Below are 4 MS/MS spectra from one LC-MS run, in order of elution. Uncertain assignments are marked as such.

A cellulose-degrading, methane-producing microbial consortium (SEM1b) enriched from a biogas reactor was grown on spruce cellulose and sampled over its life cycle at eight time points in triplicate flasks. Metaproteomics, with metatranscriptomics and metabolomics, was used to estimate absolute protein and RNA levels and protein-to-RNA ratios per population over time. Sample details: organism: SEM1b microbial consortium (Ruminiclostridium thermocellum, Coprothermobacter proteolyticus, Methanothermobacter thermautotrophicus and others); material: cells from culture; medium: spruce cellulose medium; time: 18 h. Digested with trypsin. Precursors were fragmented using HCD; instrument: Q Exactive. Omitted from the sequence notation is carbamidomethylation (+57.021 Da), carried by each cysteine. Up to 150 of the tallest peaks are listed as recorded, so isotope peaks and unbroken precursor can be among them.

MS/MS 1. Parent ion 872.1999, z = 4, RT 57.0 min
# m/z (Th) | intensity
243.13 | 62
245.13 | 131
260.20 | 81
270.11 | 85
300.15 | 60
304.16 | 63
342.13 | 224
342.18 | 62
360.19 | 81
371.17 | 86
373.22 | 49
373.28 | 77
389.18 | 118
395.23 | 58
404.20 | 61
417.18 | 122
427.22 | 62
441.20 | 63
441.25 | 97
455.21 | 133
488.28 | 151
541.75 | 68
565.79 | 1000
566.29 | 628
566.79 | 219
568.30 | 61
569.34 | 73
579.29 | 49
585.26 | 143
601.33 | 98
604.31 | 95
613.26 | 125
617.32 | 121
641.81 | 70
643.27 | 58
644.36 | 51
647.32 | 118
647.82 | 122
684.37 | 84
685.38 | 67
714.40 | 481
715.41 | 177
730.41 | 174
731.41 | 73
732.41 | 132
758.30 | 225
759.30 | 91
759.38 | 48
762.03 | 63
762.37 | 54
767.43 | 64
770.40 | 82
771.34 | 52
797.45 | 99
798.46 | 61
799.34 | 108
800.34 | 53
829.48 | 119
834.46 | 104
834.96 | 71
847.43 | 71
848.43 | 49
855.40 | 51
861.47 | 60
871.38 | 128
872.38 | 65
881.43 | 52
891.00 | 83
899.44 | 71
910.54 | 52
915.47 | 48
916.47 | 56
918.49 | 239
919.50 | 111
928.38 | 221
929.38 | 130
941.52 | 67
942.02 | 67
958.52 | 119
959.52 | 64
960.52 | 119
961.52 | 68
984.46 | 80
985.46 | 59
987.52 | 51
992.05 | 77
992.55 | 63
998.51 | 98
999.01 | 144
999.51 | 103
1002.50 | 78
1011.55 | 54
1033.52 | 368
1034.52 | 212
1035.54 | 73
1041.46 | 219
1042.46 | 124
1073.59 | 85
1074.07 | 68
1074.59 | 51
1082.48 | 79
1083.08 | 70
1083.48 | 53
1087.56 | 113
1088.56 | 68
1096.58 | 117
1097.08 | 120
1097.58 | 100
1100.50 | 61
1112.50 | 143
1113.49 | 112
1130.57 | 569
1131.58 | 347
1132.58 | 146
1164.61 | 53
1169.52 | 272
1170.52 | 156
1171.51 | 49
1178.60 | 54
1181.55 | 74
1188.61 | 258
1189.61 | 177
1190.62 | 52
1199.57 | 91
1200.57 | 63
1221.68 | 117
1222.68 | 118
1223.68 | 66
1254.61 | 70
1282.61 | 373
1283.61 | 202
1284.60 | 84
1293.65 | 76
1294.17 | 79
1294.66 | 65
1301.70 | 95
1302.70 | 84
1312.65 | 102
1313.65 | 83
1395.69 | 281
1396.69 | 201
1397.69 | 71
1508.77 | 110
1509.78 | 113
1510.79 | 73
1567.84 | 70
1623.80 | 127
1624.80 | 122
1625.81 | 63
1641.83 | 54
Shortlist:
1. DTTTGHWEIAGLILDKPFPVYPN(deam)GFPEDIIK with an M+1 precursor | fairly confident, 90%
Matched intensity: 61%
Peak annotations: 260.20 = y2, 373.28 = y3, 714.40 = y6, 861.47 = y7, 918.49 = y8, 1033.52 = y9, 1130.57 = y10, 565.79 = y10^2, 647.32 = y11^2, 613.26 = b6, 799.34 = b7, 928.38 = b8, 1041.46 = b9, 1112.50 = b10, 1169.52 = b11, 585.26 = b11^2, 1282.61 = b12, 641.81 = b12^2, 1395.69 = b13, 1508.77 = b14, 1623.80 = b15, 998.51 = b18^2, 1096.58 = b20^2, 1312.65 = b24^2, 916.47 = b17-17^2, 1087.56 = b20-18^2, 771.34 = a7, 1254.61 = a12, 243.13 = internal EI, 245.13 = internal PF, 270.11 = internal PN(deam)G, 342.13 = internal PED, 342.18 = internal PFP, 360.19 = internal PVY, 373.22 = internal KPF, 417.18 = internal PN(deam)GF, 441.25 = internal PFPV, 455.21 = internal PEDI, 568.30 = internal PEDII, 604.31 = internal PFPVY, 643.27 = internal PN(deam)GFPE, 566.29 = y10^2 M+1, 566.79 = y10^2 M+2, 647.82 = y11^2 M+1, 715.41 = y6 M+1, 800.34 = b7 M+1, 919.50 = y8 M+1, 929.38 = b8 M+1, 999.01 = b18^2 M+1, 999.51 = b18^2 M+2, 1034.52 = y9 M+1, 1042.46 = b9 M+1, 1097.08 = b20^2 M+1, 1097.58 = b20^2 M+2, 1131.58 = y10 M+1, 1132.58 = y10 M+2, 1170.52 = b11 M+1, 1171.51 = b11 M+2, 1283.61 = b12 M+1, 1284.60 = b12 M+2, 1396.69 = b13 M+1, 1397.69 = b13 M+2, 1509.78 = b14 M+1, 1510.79 = b14 M+2, 1624.80 = b15 M+1, 1625.81 = b15 M+2

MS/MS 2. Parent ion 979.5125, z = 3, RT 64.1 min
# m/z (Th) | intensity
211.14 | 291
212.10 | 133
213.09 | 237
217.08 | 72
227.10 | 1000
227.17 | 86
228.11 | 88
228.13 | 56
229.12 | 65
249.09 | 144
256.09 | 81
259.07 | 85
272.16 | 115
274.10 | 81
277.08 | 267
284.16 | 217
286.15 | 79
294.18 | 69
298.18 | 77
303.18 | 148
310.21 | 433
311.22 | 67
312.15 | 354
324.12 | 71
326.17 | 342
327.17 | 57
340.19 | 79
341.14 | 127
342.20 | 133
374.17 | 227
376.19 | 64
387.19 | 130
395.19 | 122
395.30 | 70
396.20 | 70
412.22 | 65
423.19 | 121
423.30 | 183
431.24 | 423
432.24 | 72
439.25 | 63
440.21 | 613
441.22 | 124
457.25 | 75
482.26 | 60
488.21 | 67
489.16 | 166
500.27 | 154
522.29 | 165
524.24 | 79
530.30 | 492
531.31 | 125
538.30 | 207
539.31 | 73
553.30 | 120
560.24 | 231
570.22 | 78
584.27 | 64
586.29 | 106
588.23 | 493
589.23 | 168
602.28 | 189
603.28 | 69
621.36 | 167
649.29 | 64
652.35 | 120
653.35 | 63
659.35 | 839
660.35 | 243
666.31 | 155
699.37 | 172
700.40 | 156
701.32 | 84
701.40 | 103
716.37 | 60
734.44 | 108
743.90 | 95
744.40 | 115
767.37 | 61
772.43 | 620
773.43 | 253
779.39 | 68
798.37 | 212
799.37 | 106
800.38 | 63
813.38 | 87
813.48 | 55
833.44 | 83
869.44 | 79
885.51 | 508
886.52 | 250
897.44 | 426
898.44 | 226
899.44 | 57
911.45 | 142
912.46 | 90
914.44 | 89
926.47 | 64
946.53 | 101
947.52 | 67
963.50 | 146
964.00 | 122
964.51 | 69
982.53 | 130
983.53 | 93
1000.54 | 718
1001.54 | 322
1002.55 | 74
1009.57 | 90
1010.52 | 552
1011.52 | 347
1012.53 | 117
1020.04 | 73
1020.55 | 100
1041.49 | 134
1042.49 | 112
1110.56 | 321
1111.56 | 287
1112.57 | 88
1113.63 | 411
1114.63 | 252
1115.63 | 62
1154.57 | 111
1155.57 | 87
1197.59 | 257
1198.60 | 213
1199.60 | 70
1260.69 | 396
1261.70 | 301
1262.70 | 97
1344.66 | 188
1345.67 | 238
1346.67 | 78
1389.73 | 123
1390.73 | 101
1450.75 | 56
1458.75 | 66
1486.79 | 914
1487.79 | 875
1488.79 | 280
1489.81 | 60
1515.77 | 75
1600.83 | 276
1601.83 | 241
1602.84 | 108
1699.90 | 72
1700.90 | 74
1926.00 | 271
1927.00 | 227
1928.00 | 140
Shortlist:
1. M(ox)EPDVPLVIPEVNPEFLDLIEVQQR with an M+1 precursor | confident, 99%
Matched intensity: 77%
Peak annotations: 303.18 = y2, 431.24 = y3, 530.30 = y4, 659.35 = y5, 772.43 = y6, 885.51 = y7, 1000.54 = y8, 1113.63 = y9, 1260.69 = y10, 1389.73 = y11, 1486.79 = y12, 743.90 = y12^2, 1600.83 = y13, 1699.90 = y14, 1926.00 = y16, 963.50 = y16^2, 1020.04 = y17^2, 277.08 = b2, 489.16 = b4, 588.23 = b5, 798.37 = b7, 897.44 = b8, 1010.52 = b9, 286.15 = y2-17, 982.53 = y8-18, 213.09 = b2-64, 259.07 = b2-18, 524.24 = b5-64, 570.22 = b5-18, 833.44 = b8-64, 946.53 = b9-64, 249.09 = a2, 560.24 = a5, 869.44 = a8, 211.14 = internal PL, 212.10 = internal NP, 227.10 = internal EP, 227.17 = internal LI, 228.13 = internal VQ, 229.12 = internal EV, 310.21 = internal VPL, 312.15 = internal PDV, 326.17 = internal PEV, 340.19 = internal IPE, 341.14 = internal NPE, 342.20 = internal LDL, 374.17 = internal PEF, 376.19 = internal FLD, 423.30 = internal PLVI, 439.25 = internal VIPE, 440.21 = internal PEVN, 488.21 = internal NPEF, 522.29 = internal PDVPL, 602.28 = internal PEFLD, 621.36 = internal PDVPLV, 666.31 = internal PEVNPE, 228.11 = internal EP M+1, 311.22 = internal VPL M+1, 327.17 = internal PEV M+1, 432.24 = y3 M+1, 441.22 = internal PEVN M+1, 531.31 = y4 M+1, 589.23 = b5 M+1, 603.28 = internal PEFLD M+1, 660.35 = y5 M+1, 744.40 = y12^2 M+1, 773.43 = y6 M+1, 799.37 = b7 M+1, 800.38 = b7 M+2, 886.52 = y7 M+1, 898.44 = b8 M+1, 899.44 = b8 M+2, 947.52 = b9-64 M+1, 964.00 = y16^2 M+1, 964.51 = y16^2 M+2, 983.53 = y8-18 M+1, 1001.54 = y8 M+1, 1002.55 = y8 M+2, 1011.52 = b9 M+1, 1012.53 = b9 M+2, 1020.55 = y17^2 M+1, 1114.63 = y9 M+1, 1115.63 = y9 M+2, 1261.70 = y10 M+1, 1262.70 = y10 M+2, 1390.73 = y11 M+1, 1487.79 = y12 M+1, 1488.79 = y12 M+2, 1489.81 = y12 M+3, 1601.83 = y13 M+1, 1602.84 = y13 M+2, 1700.90 = y14 M+1, 1927.00 = y16 M+1, 1928.00 = y16 M+2

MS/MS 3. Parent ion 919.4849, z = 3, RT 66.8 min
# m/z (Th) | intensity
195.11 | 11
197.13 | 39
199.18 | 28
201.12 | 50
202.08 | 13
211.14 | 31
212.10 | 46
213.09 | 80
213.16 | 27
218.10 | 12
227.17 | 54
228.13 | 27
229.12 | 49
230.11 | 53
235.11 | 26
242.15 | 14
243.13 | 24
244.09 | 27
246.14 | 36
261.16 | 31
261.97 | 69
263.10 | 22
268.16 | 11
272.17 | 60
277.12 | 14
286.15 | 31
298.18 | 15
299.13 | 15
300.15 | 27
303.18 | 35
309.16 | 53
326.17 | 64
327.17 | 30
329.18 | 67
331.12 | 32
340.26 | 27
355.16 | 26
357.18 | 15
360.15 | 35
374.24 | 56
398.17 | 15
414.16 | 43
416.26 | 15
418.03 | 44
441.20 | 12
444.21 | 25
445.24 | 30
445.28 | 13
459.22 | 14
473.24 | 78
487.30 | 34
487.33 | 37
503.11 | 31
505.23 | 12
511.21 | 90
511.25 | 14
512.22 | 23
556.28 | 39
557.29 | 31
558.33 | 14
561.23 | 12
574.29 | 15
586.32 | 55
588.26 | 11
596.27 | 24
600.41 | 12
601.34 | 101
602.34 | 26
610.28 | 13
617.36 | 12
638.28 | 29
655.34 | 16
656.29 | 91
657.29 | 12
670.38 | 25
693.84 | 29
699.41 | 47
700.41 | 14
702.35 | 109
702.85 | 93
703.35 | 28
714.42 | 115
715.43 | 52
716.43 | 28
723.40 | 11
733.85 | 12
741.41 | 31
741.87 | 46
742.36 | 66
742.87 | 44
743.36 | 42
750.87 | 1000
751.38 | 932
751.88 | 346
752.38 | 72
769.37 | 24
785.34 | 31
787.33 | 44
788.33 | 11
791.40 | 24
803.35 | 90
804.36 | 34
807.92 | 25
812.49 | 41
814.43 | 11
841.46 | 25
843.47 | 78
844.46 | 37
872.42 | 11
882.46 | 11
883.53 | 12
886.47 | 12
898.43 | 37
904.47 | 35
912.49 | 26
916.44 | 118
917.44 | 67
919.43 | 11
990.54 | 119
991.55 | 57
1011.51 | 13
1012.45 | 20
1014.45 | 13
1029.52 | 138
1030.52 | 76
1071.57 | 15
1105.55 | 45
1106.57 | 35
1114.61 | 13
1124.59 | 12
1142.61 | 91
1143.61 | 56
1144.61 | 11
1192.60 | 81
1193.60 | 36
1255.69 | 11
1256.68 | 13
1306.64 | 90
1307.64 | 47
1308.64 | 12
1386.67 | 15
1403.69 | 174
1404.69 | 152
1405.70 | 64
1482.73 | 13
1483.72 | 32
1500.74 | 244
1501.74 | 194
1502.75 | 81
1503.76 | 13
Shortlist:
1. AGSDPDIFILLLPPNSDFEINALQR with an M+1 precursor | confident, 99%
Matched intensity: 83%
Peak annotations: 303.18 = y2, 416.26 = y3, 487.30 = y4, 601.34 = y5, 714.42 = y6, 843.47 = y7, 990.54 = y8, 1105.55 = y9, 1192.60 = y10, 1306.64 = y11, 1403.69 = y12, 702.35 = y12^2, 1500.74 = y13, 750.87 = y13^2, 331.12 = b4, 656.29 = b7, 803.35 = b8, 916.44 = b9, 1029.52 = b10, 1142.61 = b11, 1255.69 = b12, 286.15 = y2-17, 1386.67 = y12-17, 693.84 = y12-17^2, 1482.73 = y13-18, 1483.72 = y13-17, 741.87 = y13-18^2, 742.36 = y13-17^2, 638.28 = b7-18, 785.34 = b8-18, 898.43 = b9-18, 1011.51 = b10-18, 1124.59 = b11-18, 1114.61 = a11, 195.11 = internal PP, 199.18 = internal IL-28, 201.12 = internal DI-28, 202.08 = internal NS, 211.14 = internal LP, 212.10 = internal PN, 213.09 = internal DP, 227.17 = internal IL, 228.13 = internal IN, 229.12 = internal DI, 235.11 = internal DF-28, 242.15 = internal LQ, 243.13 = internal EI, 261.16 = internal IF, 263.10 = internal DF, 277.12 = internal FE, 299.13 = internal PNS, 309.16 = internal PPN, 326.17 = internal PDI, 340.26 = internal ILL, 357.18 = internal EIN, 374.24 = internal IFI, 414.16 = internal PNSD, 441.20 = internal DPDI, 473.24 = internal PDIF, 487.33 = internal IFIL, 505.23 = internal DFEI, 511.21 = internal PPNSD, 561.23 = internal PNSDF, 586.32 = internal PDIFI, 699.41 = internal PDIFIL, 512.22 = internal PPNSD M+1, 602.34 = y5 M+1, 657.29 = b7 M+1, 700.41 = internal PDIFIL M+1, 702.85 = y12^2 M+1, 703.35 = y12^2 M+2, 715.43 = y6 M+1, 716.43 = y6 M+2, 742.87 = y13-17^2 M+1, 743.36 = y13-17^2 M+2, 751.38 = y13^2 M+1, 751.88 = y13^2 M+2, 752.38 = y13^2 M+3, 804.36 = b8 M+1, 917.44 = b9 M+1, 991.55 = y8 M+1, 1030.52 = b10 M+1, 1106.57 = y9 M+1, 1143.61 = b11 M+1, 1144.61 = b11 M+2, 1193.60 = y10 M+1, 1256.68 = b12 M+1, 1307.64 = y11 M+1, 1308.64 = y11 M+2, 1404.69 = y12 M+1, 1405.70 = y12 M+2, 1501.74 = y13 M+1, 1502.75 = y13 M+2, 1503.76 = y13 M+3

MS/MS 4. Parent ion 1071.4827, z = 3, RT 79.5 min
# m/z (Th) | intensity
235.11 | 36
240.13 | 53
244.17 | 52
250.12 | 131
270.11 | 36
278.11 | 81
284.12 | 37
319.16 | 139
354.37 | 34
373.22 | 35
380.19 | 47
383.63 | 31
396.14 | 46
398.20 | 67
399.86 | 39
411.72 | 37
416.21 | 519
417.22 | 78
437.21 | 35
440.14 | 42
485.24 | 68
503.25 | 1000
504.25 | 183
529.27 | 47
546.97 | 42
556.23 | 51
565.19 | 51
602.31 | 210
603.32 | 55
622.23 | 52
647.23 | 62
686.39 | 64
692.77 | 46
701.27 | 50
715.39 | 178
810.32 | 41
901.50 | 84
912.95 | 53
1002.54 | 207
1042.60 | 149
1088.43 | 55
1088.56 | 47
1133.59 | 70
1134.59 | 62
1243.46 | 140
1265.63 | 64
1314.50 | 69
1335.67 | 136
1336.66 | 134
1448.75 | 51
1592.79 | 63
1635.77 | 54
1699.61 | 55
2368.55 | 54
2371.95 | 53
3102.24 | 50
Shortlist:
1. NYDGDVM(ox)SDMVASAFGSLAMMTSVLVSPDGK with an M+1 precursor | tentative, 55%
2. NYDGDVMSDM(ox)VASAFGSLAMMTSVLVSPDGK with an M+1 precursor | tentative, 40%
Peak annotations (first sequence): 319.16 = y3, 416.21 = y4, 503.25 = y5, 602.31 = y6, 715.39 = y7, 901.50 = y9, 1002.54 = y10, 1133.59 = y11, 1335.67 = y13, 1448.75 = y14, 1592.79 = y16, 278.11 = b2, 565.19 = b5, 1243.46 = b11, 1314.50 = b12, 398.20 = y4-18, 485.24 = y5-18, 647.23 = b6-17, 250.12 = a2, 270.11 = internal PDG, 417.22 = y4 M+1, 504.25 = y5 M+1, 603.32 = y6 M+1, 1134.59 = y11 M+1, 1336.66 = y13 M+1